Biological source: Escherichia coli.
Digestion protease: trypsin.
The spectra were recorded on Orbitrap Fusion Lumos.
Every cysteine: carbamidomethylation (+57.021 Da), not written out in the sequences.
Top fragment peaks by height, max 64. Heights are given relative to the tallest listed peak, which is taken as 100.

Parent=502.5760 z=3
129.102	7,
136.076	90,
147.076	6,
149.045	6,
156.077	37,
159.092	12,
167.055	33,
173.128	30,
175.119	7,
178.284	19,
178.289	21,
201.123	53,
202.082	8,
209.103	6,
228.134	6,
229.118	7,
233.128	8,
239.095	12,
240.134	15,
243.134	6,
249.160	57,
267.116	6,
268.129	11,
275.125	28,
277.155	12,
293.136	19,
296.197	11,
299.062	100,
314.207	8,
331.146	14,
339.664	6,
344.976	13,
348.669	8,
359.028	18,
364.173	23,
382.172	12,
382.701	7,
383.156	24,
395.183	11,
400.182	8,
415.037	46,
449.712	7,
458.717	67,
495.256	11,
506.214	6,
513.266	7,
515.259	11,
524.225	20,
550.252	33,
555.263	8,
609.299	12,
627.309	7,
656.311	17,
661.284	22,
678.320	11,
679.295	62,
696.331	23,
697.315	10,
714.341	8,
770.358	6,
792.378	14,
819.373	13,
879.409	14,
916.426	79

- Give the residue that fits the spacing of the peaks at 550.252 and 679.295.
  Gap 129.043: glutamate (E), residue mass 129.043.

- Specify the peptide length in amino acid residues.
  13 residues.

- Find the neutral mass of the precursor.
  In daltons, 1504.706, from (m/z − 1.00728) × 3.

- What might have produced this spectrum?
  - QGVDLNSIEWAHH - 99%

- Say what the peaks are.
  156.077 is y1; 159.092 is W immonium; 268.129 is b3-NH3; 275.125 is y2-H2O; 293.136 is y2; 331.146 is y5-H2O^2; 364.173 is y3; 382.172 is b4-H2O; 383.156 is b4-NH3; 395.183 is internal WAH; 400.182 is b4; 495.256 is b5-H2O; 513.266 is b5; 524.225 is internal EWAH; 550.252 is y4; 609.299 is b6-H2O; 627.309 is b6; 661.284 is y5-H2O; 679.295 is y5; 696.331 is b7-H2O; 697.315 is b7-NH3; 714.341 is b7; 792.378 is y6; 879.409 is y7